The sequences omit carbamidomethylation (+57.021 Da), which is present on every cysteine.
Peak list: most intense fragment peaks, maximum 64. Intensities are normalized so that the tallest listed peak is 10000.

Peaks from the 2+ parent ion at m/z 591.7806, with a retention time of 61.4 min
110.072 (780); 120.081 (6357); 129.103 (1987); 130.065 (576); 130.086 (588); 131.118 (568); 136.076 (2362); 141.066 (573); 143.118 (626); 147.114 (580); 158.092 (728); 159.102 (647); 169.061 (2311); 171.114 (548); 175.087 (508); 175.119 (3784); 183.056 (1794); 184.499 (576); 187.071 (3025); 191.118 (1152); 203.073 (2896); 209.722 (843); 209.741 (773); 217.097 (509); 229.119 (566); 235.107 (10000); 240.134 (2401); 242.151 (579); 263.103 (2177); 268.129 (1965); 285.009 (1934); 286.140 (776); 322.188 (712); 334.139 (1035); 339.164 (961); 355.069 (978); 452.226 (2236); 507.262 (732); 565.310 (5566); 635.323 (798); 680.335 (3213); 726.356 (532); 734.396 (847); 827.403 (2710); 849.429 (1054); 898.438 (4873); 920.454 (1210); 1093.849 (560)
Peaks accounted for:
- y1, 175.119
- y2, 322.188
- y4, 507.262
- y5, 635.323
- y6, 734.396
- y7, 849.429
- y8, 920.454
- b2, 263.103
- b3, 334.139
- y1-NH3, 158.092
- y8-NH3++, 452.226
- a2, 235.107
- imm(F), 120.081
Proposed peptide: DFADVQNAFR
Match confidence: very high
Other possibilities: none
Mods: none | Chemical formula: C52H75N15O17 | Calculated monoisotopic mass: 1181.5465 Da | Mass error: +0.1 ppm | Cleavages seen: 7 of 9 | Order not fixed by the main ion series: D1-F2, N7-A8
Likely interfering peptide: EGVAFDIGGYR, charge 2, m/z 592.29; its peaks: b2 187.071, b3 286.140, y5 565.310, y6 680.335, y7 827.403, y8 898.438

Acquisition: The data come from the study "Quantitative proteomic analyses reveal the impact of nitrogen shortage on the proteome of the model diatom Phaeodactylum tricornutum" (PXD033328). Species of origin: Phaeodactylum tricornutum. The study provides a reference proteome of the model diatom Phaeodactylum tricornutum under nitrogen shortage. Cells were grown for 7 days in triplicate flasks in nitrogen-rich (10N10P) or nitrate-free (00N10P) artificial seawater medium, and proteomes were compared by label-free quantitative proteomics. Recorded for this sample: strain: Pt1 CCMP2561; material: cells; time: 7 days. Protease for the digest: trypsin. Run on Q Exactive HF, fragmented with HCD.